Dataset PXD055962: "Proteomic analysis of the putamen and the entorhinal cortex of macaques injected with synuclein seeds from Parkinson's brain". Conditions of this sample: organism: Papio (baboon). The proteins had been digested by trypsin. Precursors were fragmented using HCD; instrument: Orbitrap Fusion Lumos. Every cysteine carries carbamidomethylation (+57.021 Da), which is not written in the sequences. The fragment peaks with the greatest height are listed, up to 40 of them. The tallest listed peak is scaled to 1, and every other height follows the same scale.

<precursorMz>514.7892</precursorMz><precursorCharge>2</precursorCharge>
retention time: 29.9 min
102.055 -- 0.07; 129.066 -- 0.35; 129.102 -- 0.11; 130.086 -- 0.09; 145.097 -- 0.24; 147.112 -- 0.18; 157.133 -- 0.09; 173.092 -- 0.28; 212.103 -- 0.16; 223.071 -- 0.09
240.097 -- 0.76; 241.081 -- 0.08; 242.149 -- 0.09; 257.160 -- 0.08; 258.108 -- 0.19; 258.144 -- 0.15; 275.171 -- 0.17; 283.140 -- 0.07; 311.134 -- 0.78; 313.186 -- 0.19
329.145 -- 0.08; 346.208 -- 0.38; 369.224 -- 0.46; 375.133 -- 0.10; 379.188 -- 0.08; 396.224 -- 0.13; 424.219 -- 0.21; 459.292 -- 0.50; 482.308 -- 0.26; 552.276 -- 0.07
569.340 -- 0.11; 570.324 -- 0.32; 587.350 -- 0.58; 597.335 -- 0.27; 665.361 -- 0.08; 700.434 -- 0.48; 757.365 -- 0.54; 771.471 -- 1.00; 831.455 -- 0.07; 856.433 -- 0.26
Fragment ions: 771.47 = y7; 311.13 = b3-H2O; 240.10 = b2-H2O; 587.35 = y5; 459.29 = y4; 700.43 = y6; 346.21 = y3; 570.32 = y5-NH3; 424.22 = b4-H2O; 258.11 = b2; 313.19 = int QAL; 147.11 = y1; 275.17 = y2; 258.14 = y2-NH3; 129.10 = y1-H2O; 242.15 = int LQ; 130.09 = y1-NH3; 665.36 = b6-H2O; 241.08 = b2-NH3; 257.16 = y2-H2O; 329.15 = b3; 102.06 = a1; 552.28 = b5-H2O
Call: EQALQLAQK
Estimated probability: 99%
Cleavages seen: 7 of 8; From protein: Succinate--CoA ligase [ADP-forming] subunit beta, mitochondrial (SUCLA2, A0A096NFT2); Order not shown by the fragments: E1-Q2
Likely co-fragmented peptide: TAVCDIPPR (2+), giving 173.09 = b2; 369.22 = y3; 482.31 = y4; 597.34 = y5; 757.37 = y6; 856.43 = y7